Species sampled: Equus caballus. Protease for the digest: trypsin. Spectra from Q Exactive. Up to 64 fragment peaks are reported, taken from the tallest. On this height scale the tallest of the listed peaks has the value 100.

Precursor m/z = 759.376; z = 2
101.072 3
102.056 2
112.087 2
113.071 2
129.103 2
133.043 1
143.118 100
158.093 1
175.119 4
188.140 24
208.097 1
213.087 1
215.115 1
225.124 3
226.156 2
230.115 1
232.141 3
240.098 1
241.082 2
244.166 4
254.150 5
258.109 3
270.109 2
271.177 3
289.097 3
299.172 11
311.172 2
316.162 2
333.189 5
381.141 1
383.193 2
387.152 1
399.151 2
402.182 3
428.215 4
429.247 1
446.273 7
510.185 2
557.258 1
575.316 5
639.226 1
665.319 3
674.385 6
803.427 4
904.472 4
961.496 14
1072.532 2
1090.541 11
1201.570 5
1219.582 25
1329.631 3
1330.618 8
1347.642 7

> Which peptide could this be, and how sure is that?
[Carbamidomethyl]-IQEEGTEVELTGR (prob. 0.85); else other (prob. 0.15)

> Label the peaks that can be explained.
143.118 -> a1, 1219.582 -> y11, 961.496 -> y9, 299.172 -> b2, 1090.541 -> y10, 1330.618 -> y12-NH3, 446.273 -> y4, 1347.642 -> y12, 674.385 -> y6, 1201.570 -> y11-H2O, 333.189 -> y3, 575.316 -> y5, 803.427 -> y7, 428.215 -> b3, 175.119 -> y1, 904.472 -> y8, 232.141 -> y2, 101.072 -> Imm-Q, 1329.631 -> y12-H2O, 258.109 -> int(QE), 271.177 -> a2, 665.319 -> y12-H2O²⁺, 1072.532 -> y10-H2O, 316.162 -> y3-NH3, 112.087 -> Imm-R-NH3, 102.056 -> Imm-E, 557.258 -> b4, 158.093 -> y1-NH3, 240.098 -> int(QE-H2O), 215.115 -> y2-NH3, 387.152 -> int(QEE), 429.247 -> y4-NH3, 230.115 -> int(QE-CO)